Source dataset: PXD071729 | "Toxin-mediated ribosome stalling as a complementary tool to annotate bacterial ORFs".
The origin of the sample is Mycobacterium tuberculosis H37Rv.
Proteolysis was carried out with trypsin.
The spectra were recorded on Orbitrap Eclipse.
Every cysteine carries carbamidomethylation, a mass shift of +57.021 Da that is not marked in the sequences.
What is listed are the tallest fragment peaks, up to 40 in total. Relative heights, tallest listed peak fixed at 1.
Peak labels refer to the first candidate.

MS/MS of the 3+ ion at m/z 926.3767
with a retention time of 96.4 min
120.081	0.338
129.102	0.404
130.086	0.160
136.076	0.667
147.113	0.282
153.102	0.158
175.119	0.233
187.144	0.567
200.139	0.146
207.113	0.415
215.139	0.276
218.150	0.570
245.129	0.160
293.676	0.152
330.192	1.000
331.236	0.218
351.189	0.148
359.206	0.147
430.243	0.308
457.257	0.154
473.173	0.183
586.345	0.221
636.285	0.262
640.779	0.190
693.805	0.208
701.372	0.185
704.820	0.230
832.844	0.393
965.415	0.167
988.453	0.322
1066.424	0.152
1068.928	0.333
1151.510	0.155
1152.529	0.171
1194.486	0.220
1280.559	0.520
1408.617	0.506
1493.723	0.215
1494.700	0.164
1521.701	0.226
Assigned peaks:
y1+ +R 175.119
y3+ +PS 359.206
y4+ +A 430.243
y5+ +R 586.345
y5++ 293.676
y6+ +D 701.372
y6++ 351.189
y10++ 636.285
y11++ +D 693.805
y13++ +YD 832.844
y17++ 1068.928
y2-NH3+ 245.129
a2+ 207.113
PMED internal 473.173
Imm-F 120.081
Imm-Y 136.076
Best candidate: AYFGMAPMEDYDDEYYDDRAPSR
P(correct): 90%
Competing matches: nothing close
Molecular formula: C121H165N29O43S2; Calculated monoisotopic mass: 2776.1057 Da; Explained intensity: 38%; Bond coverage: 9 of 22; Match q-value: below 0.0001; Species: Mycobacterium tuberculosis; Neutral mass: 2776.108 Da; Residues the ladder does not order: A1-A6, P7-D10, Y11-D12, E14-D17, P21-S22
Apparently also in the isolation window: TLNDMRQEYEQLIAK, charge 2, m/z 926.47; its peaks: y1+ 147.113, b2+ 215.139, y2+ 218.150, y3+ 331.236, b8+ 988.453, b10+ 1280.559, b11+ 1408.617, b12+ 1521.701